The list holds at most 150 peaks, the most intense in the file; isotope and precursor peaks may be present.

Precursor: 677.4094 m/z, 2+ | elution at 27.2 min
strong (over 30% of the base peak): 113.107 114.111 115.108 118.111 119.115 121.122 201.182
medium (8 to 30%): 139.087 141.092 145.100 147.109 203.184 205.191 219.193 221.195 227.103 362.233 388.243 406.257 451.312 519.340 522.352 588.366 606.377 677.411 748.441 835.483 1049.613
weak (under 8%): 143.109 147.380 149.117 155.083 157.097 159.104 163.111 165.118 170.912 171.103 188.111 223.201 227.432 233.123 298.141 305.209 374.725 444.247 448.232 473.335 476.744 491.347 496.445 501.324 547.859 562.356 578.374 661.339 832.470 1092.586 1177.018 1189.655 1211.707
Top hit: [+304.2054]-TLSPEAK[+304.2054] [90%]
Formula: C46[13C]14H104N14[15N]2O18; Monoisotopic mass: 1352.8125 Da; Intensity explained: 67%; Bond coverage: 5 of 6; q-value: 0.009; Observed mass: 1352.804 Da; Order not fixed by the main ion series: P4-E5
What each peak is: [(114.111, "reporter ion"), (119.115, "reporter ion"), (113.107, "reporter ion"), (118.111, "reporter ion"), (115.108, "reporter ion"), (121.122, "reporter ion"), (406.257, "b1"), (748.441, "y4"), (677.411, "precursor 2+"), (606.377, "b3"), (451.312, "y1"), (588.366, "b3-H2O"), (522.352, "y2"), (835.483, "y5"), (519.340, "b2"), (578.374, "a3"), (305.209, "intact tag"), (832.470, "b5"), (491.347, "a2"), (501.324, "b2-H2O"), (374.725, "y4 2+")]

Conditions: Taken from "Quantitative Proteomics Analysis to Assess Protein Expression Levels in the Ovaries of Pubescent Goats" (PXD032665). The specimen is from Capra hircus. Conditions of this sample: strain: Anhui white goat; material: ovary; itraq mix: prepubertal and pubertal ovaries. Cleavage enzyme: trypsin. The experiment used Q Exactive HF as its mass spectrometer.